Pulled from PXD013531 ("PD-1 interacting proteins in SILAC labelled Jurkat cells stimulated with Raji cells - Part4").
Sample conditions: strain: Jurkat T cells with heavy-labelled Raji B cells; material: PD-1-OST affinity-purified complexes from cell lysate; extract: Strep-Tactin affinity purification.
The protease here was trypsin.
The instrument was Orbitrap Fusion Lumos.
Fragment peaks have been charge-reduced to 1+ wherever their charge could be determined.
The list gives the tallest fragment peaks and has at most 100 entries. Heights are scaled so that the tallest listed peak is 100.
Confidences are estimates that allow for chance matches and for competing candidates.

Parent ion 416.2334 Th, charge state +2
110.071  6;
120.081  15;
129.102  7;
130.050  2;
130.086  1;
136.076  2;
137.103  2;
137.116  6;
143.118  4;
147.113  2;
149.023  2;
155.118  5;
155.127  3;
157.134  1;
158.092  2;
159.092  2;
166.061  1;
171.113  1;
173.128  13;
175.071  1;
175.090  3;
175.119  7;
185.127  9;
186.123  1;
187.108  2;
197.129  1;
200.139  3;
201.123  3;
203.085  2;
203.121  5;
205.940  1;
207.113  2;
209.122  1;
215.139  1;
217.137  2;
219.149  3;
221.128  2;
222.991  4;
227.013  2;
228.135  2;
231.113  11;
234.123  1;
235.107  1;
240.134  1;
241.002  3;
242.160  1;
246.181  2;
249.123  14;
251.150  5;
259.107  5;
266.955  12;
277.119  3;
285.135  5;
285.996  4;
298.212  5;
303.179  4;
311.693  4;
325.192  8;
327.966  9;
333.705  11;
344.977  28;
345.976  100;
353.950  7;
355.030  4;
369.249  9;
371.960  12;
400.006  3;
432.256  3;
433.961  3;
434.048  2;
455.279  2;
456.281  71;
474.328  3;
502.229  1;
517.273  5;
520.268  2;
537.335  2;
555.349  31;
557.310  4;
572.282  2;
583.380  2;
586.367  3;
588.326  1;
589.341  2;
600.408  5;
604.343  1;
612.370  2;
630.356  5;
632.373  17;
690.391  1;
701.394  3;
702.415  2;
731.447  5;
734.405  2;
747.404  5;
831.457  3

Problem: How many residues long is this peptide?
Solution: Its length is 7 residues.

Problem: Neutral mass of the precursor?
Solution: 830.452 Da. Working: subtract the proton mass 1.00728 from the m/z, then multiply by 2.

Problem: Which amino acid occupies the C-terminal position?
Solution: Arginine (R).

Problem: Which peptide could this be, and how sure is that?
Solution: EFVSALR(+10.01)
How sure: confident

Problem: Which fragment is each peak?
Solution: {"y1": 185.127, "y2": 298.212, "y3": 369.249, "y4": 456.281, "y5": 555.349, "y6": 702.415, "b2": 277.119, "y5-18": 537.335, "b2-18": 259.107, "a2": 249.123, "precursor": 831.457, "immonium F": 120.081}

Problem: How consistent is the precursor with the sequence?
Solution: A theoretical m/z of 416.2336 puts the error at -0.4 ppm.

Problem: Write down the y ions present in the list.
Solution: y1, y2, y3, y4, y5 and y6.

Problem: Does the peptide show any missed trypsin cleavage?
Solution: No missed cleavages.